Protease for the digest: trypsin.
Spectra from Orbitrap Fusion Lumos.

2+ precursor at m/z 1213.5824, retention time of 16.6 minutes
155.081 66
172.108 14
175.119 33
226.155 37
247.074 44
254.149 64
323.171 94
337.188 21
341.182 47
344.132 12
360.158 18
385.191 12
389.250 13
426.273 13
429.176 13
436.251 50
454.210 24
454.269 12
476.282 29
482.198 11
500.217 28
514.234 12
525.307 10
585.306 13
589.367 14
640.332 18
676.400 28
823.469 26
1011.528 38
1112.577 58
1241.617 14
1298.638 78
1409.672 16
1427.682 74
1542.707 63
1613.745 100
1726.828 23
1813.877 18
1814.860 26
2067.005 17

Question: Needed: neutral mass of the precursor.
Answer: 2425.150 Da, calculated as (m/z − 1.00728) × 2.

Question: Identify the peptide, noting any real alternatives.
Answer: MDLPGVSIADEGETGMFSLSTIR (99%)

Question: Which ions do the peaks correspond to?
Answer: 155.081 is internal-PG, 175.119 is y1, 247.074 is b2, 254.149 is internal-PGV, 341.182 is internal-PGVS, 360.158 is b3, 389.250 is y3, 454.269 is internal-PGVSI, 476.282 is y4, 514.234 is b5, 589.367 is y5, 676.400 is y6, 823.469 is y7, 1011.528 is y9, 1112.577 is y10, 1241.617 is y11, 1298.638 is y12, 1409.672 is y13-H2O, 1427.682 is y13, 1542.707 is y14, 1613.745 is y15, 1726.828 is y16, 1813.877 is y17, 2067.005 is y20

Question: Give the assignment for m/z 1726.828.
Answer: Ion: y16. m/z: 1726.828. Corresponds to the last 16 residues (IADEGETGMFSLSTIR), charge 1+.